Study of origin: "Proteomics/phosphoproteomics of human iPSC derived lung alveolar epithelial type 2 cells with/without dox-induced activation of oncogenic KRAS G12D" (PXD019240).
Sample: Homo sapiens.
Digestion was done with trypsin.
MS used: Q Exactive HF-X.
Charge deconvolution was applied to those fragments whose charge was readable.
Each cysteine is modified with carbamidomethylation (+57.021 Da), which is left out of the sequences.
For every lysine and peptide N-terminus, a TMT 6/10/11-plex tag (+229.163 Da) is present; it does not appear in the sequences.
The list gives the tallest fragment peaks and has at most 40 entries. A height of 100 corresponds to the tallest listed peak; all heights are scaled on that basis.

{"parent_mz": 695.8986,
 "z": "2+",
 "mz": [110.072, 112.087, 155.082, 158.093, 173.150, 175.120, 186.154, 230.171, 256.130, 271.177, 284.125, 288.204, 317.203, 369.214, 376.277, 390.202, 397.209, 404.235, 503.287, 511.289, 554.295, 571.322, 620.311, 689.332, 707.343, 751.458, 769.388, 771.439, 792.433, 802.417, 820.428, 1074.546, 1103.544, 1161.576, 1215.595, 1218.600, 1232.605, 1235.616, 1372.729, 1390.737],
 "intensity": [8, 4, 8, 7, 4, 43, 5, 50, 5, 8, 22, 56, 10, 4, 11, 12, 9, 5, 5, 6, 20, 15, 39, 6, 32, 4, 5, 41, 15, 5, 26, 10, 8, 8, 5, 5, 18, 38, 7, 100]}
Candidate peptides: {"CLHEFVK": "probable"}
Calculated mass: 1389.7844 Da
Bonds covered: 5 of 6
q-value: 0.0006
Protein: Endophilin-B2 (SH3GLB2, Q9NR46)
Protein positions: 252-258
Organism: Homo sapiens
Observed mass: 1389.783 Da
Residues whose order the peaks leave open: F5-V6
Ion assignments:
- Imm-H, 110.072
- whole tag, 230.171
- y1, 376.277
- b1, 390.202
- b2, 503.287
- y4, 751.458
- b4, 769.388